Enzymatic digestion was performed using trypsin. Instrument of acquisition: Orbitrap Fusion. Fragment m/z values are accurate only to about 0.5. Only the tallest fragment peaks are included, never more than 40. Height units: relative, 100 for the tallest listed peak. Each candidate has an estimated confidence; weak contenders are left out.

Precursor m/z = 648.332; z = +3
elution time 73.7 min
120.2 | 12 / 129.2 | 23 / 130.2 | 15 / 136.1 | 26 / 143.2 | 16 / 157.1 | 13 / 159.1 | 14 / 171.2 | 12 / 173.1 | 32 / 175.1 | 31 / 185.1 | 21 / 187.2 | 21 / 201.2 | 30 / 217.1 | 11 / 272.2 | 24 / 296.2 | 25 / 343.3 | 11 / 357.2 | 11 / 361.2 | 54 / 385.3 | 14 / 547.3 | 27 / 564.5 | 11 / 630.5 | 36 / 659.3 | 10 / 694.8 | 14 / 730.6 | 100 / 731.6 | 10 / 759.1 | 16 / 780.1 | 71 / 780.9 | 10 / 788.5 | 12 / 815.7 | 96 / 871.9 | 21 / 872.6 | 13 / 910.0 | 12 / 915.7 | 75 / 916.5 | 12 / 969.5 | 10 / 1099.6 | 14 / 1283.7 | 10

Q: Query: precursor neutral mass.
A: It is 1941.974 Da, since (m/z − 1.00728) × 3 gives that value.

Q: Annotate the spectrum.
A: 157.1 y1-H2O | 159.1 imm. W | 173.1 a2 | 175.1 y1 | 201.2 b2 | 296.2 b3-H2O | 343.3 y2-H2O | 361.2 y2 | 385.3 b4 | 547.3 y4 | 630.5 y11++ | 694.8 y12++ | 730.6 y13++ | 780.1 y14++ | 815.7 y15++ | 871.9 y16++ | 915.7 y17++ | 969.5 y8-NH3

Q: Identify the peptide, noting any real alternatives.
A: ISLAVAEMAAARPDGEWR
Reliability: almost certain
Runners-up: -

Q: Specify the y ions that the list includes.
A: y1, y2, y4, y11, y12, y13, y14, y15, y16 and y17.

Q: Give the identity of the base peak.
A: The ion observed at m/z 730.6 is y13++. It represents the last 13 residues (AEMAAARPDGEWR), charge 2+.

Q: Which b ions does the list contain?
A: b2 and b4.

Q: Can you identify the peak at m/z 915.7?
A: Ion: y17++. m/z: 915.7. Corresponds to the last 17 residues (SLAVAEMAAARPDGEWR), charge 2+.